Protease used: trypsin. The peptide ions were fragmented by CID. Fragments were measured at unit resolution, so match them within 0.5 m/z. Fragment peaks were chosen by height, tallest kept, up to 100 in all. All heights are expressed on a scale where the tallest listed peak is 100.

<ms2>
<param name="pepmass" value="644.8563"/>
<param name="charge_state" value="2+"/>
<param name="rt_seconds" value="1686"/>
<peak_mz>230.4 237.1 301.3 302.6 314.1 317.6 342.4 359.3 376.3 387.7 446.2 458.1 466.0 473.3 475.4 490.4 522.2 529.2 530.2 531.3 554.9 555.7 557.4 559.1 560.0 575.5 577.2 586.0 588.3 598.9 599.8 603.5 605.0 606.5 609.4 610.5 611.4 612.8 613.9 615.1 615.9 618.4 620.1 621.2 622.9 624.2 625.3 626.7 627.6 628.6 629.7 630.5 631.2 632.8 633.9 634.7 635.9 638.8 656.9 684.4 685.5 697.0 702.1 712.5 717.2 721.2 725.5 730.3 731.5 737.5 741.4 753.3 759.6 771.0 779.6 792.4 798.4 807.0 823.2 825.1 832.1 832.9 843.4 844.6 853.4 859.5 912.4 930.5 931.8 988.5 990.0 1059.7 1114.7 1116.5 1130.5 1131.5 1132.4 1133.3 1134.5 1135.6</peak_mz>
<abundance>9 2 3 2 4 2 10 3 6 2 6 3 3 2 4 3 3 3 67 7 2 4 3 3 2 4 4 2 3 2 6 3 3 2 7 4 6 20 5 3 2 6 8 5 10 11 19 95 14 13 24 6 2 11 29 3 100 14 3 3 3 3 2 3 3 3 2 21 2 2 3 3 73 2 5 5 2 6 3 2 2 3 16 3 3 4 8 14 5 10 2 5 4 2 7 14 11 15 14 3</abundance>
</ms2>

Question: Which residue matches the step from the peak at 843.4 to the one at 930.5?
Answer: Observed difference: 87.1. Matching residue: serine (S). Residue mass: 87.0.

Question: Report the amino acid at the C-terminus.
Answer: It is arginine (R).

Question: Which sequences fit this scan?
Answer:
#1 (+229.16)-AGGDLSLSPSR (0.99)

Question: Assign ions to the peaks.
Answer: 635.9 parent-18^2, 759.6 y(7), 530.2 b(4), 730.3 b(6), 625.3 b(5)-18, 843.4 b(7), 930.5 b(8), 988.5 y(10), 912.4 b(8)-18, 531.3 b(4) M+1, 446.2 y(4), 301.3 b(1), 741.4 y(7)-18